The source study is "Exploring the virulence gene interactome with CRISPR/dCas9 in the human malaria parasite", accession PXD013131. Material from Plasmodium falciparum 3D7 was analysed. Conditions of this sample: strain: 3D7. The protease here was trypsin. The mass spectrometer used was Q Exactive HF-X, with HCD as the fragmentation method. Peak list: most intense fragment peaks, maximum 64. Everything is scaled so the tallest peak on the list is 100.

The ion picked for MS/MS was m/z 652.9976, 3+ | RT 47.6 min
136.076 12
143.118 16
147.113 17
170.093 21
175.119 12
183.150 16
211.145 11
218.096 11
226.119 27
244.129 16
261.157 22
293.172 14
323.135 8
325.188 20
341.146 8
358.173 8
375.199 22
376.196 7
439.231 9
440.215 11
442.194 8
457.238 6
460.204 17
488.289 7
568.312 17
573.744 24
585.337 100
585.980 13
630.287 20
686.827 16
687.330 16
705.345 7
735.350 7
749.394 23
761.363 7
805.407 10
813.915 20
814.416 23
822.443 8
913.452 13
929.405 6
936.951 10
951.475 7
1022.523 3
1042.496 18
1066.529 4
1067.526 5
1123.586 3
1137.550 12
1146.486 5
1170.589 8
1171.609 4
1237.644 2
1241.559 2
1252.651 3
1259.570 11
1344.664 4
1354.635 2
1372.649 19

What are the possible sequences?
SDKEWNRDDLLPLNNK (99%)

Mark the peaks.
147.113 (y1); 183.150 (LP-CO internal); 211.145 (LP internal); 244.129 (y2-NH3); 261.157 (y2); 293.172 (y5(2+)); 325.188 (PLN internal); 358.173 (y3-NH3); 375.199 (y3); 439.231 (PLNN internal); 442.194 (b4-H2O); 460.204 (b4); 488.289 (y4); 568.312 (y5-NH3); 573.744 (b9(2+)); 585.337 (y5); 630.287 (b10(2+)); 686.827 (b11(2+)); 687.330 (b11(2+) iso1); 735.350 (b12(2+)); 749.394 (y12(2+)); 805.407 (y13-NH3(2+)); 813.915 (y13(2+)); 814.416 (y13(2+) iso1); 1146.486 (b9); 1241.559 (b10-H2O); 1259.570 (b10); 1344.664 (a11); 1354.635 (b11-H2O); 1372.649 (b11)

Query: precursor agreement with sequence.
The calculated value is m/z 652.9973, and the resulting error is +0.4 ppm.

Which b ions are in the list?
b4, b9, b10, b11 and b12.

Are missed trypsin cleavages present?
2, on the C-terminal side of K3 and R7.

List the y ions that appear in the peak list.
y1, y2, y3, y4, y5, y12 and y13.